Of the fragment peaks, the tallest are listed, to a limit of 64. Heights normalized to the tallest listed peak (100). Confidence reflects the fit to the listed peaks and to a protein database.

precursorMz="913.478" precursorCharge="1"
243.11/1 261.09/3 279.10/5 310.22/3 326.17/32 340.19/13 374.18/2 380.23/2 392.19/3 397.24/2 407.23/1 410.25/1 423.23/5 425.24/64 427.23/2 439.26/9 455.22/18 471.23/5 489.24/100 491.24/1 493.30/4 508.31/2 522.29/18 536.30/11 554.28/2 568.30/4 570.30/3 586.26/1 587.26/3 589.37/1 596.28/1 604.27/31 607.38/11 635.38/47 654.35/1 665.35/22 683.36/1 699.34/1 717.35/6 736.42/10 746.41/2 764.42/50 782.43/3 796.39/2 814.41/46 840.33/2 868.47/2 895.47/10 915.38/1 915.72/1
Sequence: VPLDPLEM (0.99)
Explained intensity: 93% | Bonds covered: 7 of 7 | Residues whose order the peaks leave open: none
Identified fragments:
- y4, 489.24
- b4, 425.24
- b7, 764.42
- b6, 635.38
- y7, 814.41
- int(PLD), 326.17
- y5, 604.27
- int(PLDPLE), 665.35
- int(DPLE), 455.22
- b5, 522.29
- int(PLE), 340.19
- a6, 607.38
- int(PLDPL), 536.30
- prec-H2O, 895.47
- a7, 736.42
- int(LDPL), 439.26
- y6, 717.35
- y4-H2O, 471.23
- int(PLDP), 423.23
- y2, 279.10
- y3, 392.19
- y2-H2O, 261.09
- b3, 310.22
- y7-H2O, 796.39
- y3-H2O, 374.18
- a4, 397.24
- b7-H2O, 746.41
- y5-H2O, 586.26
- b4-H2O, 407.23
- y6-H2O, 699.34

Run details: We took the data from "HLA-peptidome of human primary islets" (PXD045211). Source species: Homo sapiens. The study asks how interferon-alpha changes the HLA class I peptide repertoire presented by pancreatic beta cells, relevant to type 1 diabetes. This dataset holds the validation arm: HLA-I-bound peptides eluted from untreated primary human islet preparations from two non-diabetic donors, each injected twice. Recorded for this sample: material: pancreatic islets; clinical group: non-diabetic donor; treatment: none (untreated); extract: HLA class I-bound peptides (W6/32 immunoprecipitation). The peptides under study were measured in the absence of a protease digestion step. Run on timsTOF SCP.